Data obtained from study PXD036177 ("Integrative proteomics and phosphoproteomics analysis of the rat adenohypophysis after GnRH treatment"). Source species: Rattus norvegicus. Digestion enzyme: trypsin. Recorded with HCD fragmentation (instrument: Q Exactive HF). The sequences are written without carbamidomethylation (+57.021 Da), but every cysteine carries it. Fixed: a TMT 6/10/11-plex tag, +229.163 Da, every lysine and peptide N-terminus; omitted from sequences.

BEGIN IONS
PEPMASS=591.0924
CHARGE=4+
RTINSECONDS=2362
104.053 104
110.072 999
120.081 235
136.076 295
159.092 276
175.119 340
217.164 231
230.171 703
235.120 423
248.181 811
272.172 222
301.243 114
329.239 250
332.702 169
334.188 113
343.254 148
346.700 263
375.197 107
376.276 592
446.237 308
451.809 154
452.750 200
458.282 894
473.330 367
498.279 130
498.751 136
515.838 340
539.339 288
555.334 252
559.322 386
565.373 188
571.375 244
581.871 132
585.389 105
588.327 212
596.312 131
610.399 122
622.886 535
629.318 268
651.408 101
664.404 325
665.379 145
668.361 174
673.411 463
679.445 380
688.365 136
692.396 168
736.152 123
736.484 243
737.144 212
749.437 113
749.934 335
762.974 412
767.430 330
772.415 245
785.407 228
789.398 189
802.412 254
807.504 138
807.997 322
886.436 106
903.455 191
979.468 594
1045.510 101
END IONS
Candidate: KTTLQVDTLNTELAAER
Reliability: confident, 99%
Monoisotopic mass: 2360.3317 Da; Precursor mass error: +3.7 ppm; Bonds covered: 11 of 16; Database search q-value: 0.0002; Source protein: Myosin-10 (Myh10, Q9JLT0); Position in protein: 1761-1777; Organism: Rattus norvegicus; Observed mass: 2360.340 Da
What each peak is: 175.12 = y(1)+, 230.17 = cleaved tag, 375.20 = y(3)+, 446.24 = y(4)+, 451.81 = b(4)++, 515.84 = b(5)++, 559.32 = y(5)+, 565.37 = b(6)++, 622.89 = b(7)++, 664.40 = b(8)-H2O++, 673.41 = b(8)++, 688.37 = y(6)+, 886.44 = y(8)-NH3+, 903.46 = y(8)+